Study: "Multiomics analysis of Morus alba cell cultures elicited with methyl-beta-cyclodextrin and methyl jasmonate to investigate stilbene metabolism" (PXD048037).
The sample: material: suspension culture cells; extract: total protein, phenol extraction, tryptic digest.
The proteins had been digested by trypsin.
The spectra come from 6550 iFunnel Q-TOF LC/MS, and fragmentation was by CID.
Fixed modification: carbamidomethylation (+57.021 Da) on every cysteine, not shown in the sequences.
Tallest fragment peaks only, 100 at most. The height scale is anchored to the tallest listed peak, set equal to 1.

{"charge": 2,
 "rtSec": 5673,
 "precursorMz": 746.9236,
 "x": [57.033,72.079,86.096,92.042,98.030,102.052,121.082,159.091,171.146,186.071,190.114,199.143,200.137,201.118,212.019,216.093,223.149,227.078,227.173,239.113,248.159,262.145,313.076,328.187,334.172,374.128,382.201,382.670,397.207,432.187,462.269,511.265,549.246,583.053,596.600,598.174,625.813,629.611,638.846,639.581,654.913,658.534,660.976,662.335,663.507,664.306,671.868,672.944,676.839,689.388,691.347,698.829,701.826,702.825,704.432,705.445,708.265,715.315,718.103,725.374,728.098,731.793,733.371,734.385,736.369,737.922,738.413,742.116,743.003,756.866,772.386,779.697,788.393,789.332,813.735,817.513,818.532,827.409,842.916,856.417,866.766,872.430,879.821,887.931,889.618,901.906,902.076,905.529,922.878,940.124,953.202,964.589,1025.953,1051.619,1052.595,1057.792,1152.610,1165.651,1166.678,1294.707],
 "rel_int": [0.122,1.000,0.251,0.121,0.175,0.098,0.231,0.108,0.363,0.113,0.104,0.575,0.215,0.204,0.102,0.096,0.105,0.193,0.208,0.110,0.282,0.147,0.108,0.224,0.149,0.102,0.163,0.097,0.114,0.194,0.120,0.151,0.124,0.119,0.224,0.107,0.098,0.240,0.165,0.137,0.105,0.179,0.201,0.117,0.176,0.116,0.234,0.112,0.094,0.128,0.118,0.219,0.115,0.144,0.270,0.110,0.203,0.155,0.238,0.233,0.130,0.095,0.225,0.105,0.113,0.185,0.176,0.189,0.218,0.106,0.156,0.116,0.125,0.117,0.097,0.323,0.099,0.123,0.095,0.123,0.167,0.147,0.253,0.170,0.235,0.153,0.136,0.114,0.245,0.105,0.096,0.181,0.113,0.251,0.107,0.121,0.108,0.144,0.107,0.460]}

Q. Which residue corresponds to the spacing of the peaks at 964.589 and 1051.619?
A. That is a gap of 87.030, so it matches serine (S) (residue mass 87.032).

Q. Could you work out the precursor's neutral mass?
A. Neutral mass: 1491.833 Da; formula: (m/z − 1.00728) × 2.

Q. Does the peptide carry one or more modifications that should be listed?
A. No, none.

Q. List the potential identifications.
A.
1. VVENSFIVIMITK (99%)

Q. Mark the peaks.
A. 248.16: y2; 704.43: y6; 817.51: y7; 964.59: y8; 1051.62: y9; 1165.65: y10; 1294.71: y11; 199.14: b2; 328.19: b3; 638.85: y11-H2O²⁺; 772.39: b7-NH3; 171.15: a2; 737.92: p-H2O²⁺; 738.41: p-NH3²⁺; 72.08: immonium V; 86.10: immonium L/I

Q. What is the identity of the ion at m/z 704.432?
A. The annotation at m/z 704.432 is y6, which stands for the last 6 residues (VIMITK), charge 1+.

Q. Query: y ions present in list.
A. y2, y6, y7, y8, y9, y10 and y11.